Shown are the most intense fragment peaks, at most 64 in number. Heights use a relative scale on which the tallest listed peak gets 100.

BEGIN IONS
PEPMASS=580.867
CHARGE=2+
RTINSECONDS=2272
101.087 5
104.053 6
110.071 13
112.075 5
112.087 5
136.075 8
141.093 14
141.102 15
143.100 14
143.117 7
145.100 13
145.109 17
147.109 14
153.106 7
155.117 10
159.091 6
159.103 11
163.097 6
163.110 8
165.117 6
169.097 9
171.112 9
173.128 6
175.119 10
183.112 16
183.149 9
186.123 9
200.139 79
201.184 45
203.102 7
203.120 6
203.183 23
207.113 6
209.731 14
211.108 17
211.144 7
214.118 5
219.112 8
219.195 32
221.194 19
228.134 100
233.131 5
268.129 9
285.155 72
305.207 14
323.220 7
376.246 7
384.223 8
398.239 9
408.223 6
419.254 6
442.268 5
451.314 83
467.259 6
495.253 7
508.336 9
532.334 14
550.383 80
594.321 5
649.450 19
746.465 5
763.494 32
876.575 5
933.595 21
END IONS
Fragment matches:
451.314	y1
550.383	y2
649.450	y3
763.494	y4
876.575	y5
933.595	y6
228.134	b2
285.155	b3
398.239	b4
746.465	y4-NH3
211.108	b2-NH3
268.129	b3-NH3
495.253	b5-NH3
594.321	b6-NH3
200.139	a2
143.117	int LG-CO
171.112	int LG
186.123	int NV-CO
214.118	int NV
384.223	int GLNV
Putative IDs:
  NLGLNVVK(itraq8) [0.99]
Molecular formula: C45[13C]7H93N14[15N]O14; Bonds covered: 6 of 7; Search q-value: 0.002; Measured neutral mass: 1159.719 Da; Residues the ladder does not order: N1-L2

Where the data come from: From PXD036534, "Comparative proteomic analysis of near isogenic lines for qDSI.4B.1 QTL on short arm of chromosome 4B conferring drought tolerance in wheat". This sample is of Triticum aestivum origin. The enzyme used for digestion was trypsin. Instrument used: Q Exactive HF.